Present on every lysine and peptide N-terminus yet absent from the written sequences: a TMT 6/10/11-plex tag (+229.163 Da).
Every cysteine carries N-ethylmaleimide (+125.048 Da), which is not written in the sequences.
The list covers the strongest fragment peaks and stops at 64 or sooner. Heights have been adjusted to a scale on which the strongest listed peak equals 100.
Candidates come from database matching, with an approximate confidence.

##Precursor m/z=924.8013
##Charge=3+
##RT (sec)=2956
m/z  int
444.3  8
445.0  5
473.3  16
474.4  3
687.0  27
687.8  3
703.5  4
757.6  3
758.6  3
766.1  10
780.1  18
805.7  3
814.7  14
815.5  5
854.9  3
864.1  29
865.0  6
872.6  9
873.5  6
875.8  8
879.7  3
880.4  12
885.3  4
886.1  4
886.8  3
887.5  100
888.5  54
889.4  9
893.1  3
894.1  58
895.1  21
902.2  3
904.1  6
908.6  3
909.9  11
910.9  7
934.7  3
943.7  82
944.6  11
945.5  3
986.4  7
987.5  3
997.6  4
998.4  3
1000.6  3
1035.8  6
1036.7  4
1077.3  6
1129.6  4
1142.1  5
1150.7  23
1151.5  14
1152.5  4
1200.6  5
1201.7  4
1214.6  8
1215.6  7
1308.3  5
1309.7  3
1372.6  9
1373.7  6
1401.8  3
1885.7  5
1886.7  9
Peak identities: 444.3 = y6++ | 473.3 = y2+ | 474.4 = y2+ isotope | 687.0 = b10++ | 703.5 = y4+ | 758.6 = y10++ | 780.1 = b11++ | 872.6 = b5+ | 873.5 = b5+ isotope | 886.8 = y13++ | 887.5 = y6+ | 888.5 = y6+ isotope | 894.1 = b12++ | 943.7 = b13++ | 986.4 = y7+ | 987.5 = y7+ isotope | 1000.6 = b6+ | 1129.6 = b7+ | 1150.7 = b17++ | 1200.6 = b8+ | 1201.7 = b8+ isotope | 1214.6 = y8+ | 1215.6 = y8+ isotope | 1372.6 = b10+ | 1373.7 = b10+ isotope | 1885.7 = b13+
Suggested sequence: HYQTIQEAGDWCVPSTEPK [very high]
Modifications: only the fixed ones; Theoretical neutral mass: 2771.3631 Da; Explained intensity: 65%; Cleavages seen: 11 of 18; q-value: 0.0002; From protein: [Pyruvate dehydrogenase (acetyl-transferring)] kinase isozyme 2, mitochondrial (Pdk2, Q9JK42); Position in protein: 381-399; Precursor neutral mass: 2771.382 Da

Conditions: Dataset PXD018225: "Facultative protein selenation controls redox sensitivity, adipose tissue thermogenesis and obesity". organism=Mus musculus. The proteins were cleaved with trypsin. Setup: LTQ Orbitrap Velos, CID. MS2 resolution: low (0.5 m/z tolerance).